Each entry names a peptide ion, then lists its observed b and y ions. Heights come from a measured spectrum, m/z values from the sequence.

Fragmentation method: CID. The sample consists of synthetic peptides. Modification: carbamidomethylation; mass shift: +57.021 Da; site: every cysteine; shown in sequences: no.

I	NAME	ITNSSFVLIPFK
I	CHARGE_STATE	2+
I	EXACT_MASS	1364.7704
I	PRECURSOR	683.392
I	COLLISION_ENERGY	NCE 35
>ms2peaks
> [391.234, 100] = y3
> [504.318, 63] = y4
> [975.551, 55] = b9
> [862.467, 34] = b8
> [863.539, 32] = y7
> [617.402, 17] = y5
> [1151.646, 17] = y10
> [716.471, 13] = y6
> [950.571, 11] = y8
> [1037.603, 6] = y9
> [650.314, 5] = b6
> [749.383, 5] = b7
> [294.181, 4] = y2
> [416.214, 3] = b4
> [626.850, 3] = y11^2
> [215.139, 2] = b2
> [503.246, 2] = b5
> [519.305, 2] = y9^2
> [576.327, 2] = y10^2
> [1219.672, 2] = b11
> [1252.694, 2] = y11

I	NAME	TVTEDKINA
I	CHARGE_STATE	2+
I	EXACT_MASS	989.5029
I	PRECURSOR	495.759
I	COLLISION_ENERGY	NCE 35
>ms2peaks
> [790.394, 100] = y7
> [451.235, 24] = b8^2
> [201.123, 23] = b2
> [395.701, 20] = y7^2
> [787.420, 10] = b7
> [689.346, 8] = y6
> [560.304, 6] = y5
> [204.098, 4] = y2
> [302.171, 3] = b3
> [431.214, 3] = b4
> [445.277, 3] = y4
> [546.241, 2] = b5
> [674.336, 1] = b6

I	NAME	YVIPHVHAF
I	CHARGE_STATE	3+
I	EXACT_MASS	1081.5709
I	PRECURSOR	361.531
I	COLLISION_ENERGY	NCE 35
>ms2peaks
> [410.727, 100] = y7^2
> [354.185, 26] = y6^2
> [460.261, 25] = y8^2
> [305.671, 21] = b5^2
> [166.086, 16] = y1
> [263.139, 16] = b2
> [459.253, 9] = b8^2
> [707.362, 7] = y6
> [423.735, 6] = b7^2
> [237.123, 5] = y2
> [355.205, 5] = b6^2
> [473.276, 3] = b4
> [376.223, 2] = b3
> [610.335, 2] = b5

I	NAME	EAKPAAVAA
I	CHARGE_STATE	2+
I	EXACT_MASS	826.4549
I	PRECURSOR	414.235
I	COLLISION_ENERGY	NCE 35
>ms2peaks
> [369.711, 100] = b8^2
> [161.092, 23] = y2
> [667.377, 12] = b7
> [213.621, 9] = b4^2
> [260.160, 4] = y3
> [627.382, 4] = y7
> [314.195, 3] = y7^2
> [402.235, 3] = y5
> [568.309, 3] = b6
> [738.414, 3] = b8
> [201.087, 2] = b2
> [334.192, 2] = b7^2
> [349.713, 2] = y8^2
> [331.198, 1] = y4
> [497.272, 1] = b5
> [499.287, 1] = y6